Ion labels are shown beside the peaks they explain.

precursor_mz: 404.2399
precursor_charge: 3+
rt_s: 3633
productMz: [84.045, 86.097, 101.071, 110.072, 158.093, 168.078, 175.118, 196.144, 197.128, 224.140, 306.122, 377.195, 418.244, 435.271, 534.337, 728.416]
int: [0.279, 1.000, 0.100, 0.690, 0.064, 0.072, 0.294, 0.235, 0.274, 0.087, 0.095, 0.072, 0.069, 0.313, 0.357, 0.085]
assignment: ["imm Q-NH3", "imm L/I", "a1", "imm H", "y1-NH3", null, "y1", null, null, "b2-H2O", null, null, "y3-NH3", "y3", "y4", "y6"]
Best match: QLLQGHVFLR (high)
PTMs: none | Theoretical neutral mass: 1209.6982 Da | Precursor error: -0.3 ppm | Matched intensity: 82% | Order not shown by the fragments: Q1-Q4, G5-H6, F8-L9

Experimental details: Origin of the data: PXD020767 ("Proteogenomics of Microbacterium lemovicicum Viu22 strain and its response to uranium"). Organism: Microbacterium sp. LEw-1055. Digest: trypsin. The peptides were measured on Q Exactive HF.